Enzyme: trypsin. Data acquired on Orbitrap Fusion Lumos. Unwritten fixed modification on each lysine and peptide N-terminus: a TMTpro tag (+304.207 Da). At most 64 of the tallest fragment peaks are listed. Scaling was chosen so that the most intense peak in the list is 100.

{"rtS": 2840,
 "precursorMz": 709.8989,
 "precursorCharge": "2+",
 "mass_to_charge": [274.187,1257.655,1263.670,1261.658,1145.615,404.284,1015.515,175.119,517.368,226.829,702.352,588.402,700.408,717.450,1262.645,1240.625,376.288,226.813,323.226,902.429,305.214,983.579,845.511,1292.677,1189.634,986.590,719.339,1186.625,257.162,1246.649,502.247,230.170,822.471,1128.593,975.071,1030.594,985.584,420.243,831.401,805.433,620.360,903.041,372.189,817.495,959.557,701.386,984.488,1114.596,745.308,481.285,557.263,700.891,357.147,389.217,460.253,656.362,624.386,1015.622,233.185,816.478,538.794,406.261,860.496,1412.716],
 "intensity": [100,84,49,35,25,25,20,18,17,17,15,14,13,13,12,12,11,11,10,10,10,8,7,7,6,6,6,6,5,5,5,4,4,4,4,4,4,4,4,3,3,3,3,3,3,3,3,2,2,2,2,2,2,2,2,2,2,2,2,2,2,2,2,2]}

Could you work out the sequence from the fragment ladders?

The precursor, m/z 709.8989 with charge state 2+, has neutral mass 1417.783 Da.

We read the y series from the C-terminus, starting from water plus a proton (19.018):
y1 175.119: +156.101 = R
y2 274.187: +99.068 = V
y3 389.217: +115.030 = D
y4 460.253: +71.036 = A
y6 702.352: +242.099 = possibly N + Q (order not shown)
y7 831.401: +129.049 = E
y8 902.429: +71.028 = A
y9 1015.515: +113.086 = L/I
Last y -> MH+ (whole peptide): 403.28 = V with the terminal +304.21

Stepping through the b ions from the N-terminus, beginning from a proton (1.007):
b1 404.284: +403.277 = V with the terminal +304.21
b2 517.368: +113.084 = L/I
b3 588.402: +71.034 = A
b4 717.450: +129.048 = E
b5 845.511: +128.061 = Q
b6 959.557: +114.046 = N
b7 1030.594: +71.037 = A
b8 1145.615: +115.021 = D
Delta mass, final b ion to full peptide (MH+ minus water): 255.16 = possibly R + V (order not shown)

The peptide that matches is VLAEQNADVR, with a calculated mass of 1417.785 Da. The ladders do not distinguish L from I.

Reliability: 99%
Fragment assignments: y1 175.119 | y2-17 257.162 | y2 274.187 | cleaved tag 305.214 | y3-17 372.189 | a1 376.288 | y3 389.217 | b1 404.284 | y4 460.253 | b2 517.368 | y5-17 557.263 | b3 588.402 | precursor-18(2+) 700.891 | precursor-17(2+) 701.386 | y6 702.352 | b4 717.450 | y7 831.401 | b5 845.511 | y8 902.429 | b6 959.557 | y9 1015.515 | b7 1030.594 | b8-17 1128.593 | b8 1145.615